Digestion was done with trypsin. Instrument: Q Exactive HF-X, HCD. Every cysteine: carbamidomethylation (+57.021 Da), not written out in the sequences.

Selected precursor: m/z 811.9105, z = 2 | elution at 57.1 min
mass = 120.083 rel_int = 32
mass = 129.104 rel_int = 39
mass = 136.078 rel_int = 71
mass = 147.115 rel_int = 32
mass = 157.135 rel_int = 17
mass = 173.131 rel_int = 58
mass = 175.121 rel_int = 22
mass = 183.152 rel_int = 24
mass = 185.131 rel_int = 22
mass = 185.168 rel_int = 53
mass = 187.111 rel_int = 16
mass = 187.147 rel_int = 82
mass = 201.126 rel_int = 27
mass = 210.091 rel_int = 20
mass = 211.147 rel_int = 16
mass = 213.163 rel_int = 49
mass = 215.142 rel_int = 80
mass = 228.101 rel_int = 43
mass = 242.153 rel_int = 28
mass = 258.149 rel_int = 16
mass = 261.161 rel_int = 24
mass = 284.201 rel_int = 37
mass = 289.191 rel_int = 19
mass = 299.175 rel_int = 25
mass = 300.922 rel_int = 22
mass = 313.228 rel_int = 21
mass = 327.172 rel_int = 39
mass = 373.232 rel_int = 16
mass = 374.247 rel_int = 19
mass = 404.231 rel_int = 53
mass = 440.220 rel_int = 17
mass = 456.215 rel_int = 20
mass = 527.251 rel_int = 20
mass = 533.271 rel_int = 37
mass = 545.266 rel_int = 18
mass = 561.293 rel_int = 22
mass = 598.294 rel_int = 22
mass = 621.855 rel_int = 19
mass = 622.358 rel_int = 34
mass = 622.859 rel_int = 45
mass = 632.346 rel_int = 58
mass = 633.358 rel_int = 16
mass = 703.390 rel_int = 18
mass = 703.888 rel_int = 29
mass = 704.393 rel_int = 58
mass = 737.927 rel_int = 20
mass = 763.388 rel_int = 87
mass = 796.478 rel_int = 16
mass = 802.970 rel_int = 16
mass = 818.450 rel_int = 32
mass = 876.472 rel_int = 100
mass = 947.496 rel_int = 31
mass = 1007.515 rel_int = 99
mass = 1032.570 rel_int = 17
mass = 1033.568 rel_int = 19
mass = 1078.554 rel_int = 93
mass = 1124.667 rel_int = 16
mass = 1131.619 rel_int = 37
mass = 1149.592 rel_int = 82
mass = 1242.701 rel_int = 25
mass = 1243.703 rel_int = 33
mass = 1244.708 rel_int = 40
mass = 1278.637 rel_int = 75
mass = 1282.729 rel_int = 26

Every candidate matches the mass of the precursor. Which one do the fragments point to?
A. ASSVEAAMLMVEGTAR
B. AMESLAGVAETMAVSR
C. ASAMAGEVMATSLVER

(A)

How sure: 99%
Peak assignments: y1 (175.121) | b3-H2O (228.101) | b4-H2O (327.172) | y4 (404.231) | b5-H2O (456.215) | b6-H2O (527.251) | y5 (533.271) | b6 (545.266) | b7-H2O (598.294) | y6 (632.346) | y7 (763.388) | y8 (876.472) | y9 (1007.515) | y10 (1078.554) | y11 (1149.592) | y12 (1278.637)